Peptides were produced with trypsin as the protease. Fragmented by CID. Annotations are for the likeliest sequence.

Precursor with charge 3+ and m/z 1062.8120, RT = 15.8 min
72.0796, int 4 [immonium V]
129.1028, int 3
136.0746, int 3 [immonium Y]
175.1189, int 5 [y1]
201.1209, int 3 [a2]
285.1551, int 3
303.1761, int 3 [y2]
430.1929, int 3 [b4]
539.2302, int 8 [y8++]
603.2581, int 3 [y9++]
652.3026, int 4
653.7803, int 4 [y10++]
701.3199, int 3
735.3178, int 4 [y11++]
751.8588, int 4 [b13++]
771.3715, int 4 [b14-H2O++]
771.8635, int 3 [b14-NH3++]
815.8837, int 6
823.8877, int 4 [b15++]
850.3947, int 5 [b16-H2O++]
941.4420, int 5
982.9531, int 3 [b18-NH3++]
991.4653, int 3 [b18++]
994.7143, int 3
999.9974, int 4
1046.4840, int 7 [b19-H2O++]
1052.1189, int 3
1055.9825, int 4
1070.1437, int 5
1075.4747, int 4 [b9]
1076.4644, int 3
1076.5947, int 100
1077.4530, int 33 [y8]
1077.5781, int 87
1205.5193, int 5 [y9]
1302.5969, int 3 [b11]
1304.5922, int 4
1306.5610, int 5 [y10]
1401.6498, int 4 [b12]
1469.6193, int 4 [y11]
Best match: DLNSC[Carbamidomethyl]EEKVQVVTGSAYTQPC[Carbamidomethyl]QTC[Carbamidomethyl]QQR
Assignment confidence: highly likely
Modifications: carbamidomethylation on C5, carbamidomethylation on C21 and carbamidomethylation on C24
Chemical formula: C128H208N40O49S3
Calculated mass: 3185.4176 Da
Precursor error: -1.1 ppm
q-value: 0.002
Order not shown by the fragments: D1-S4, C5-V9, Q10-V11, G14-S15, P20-Q25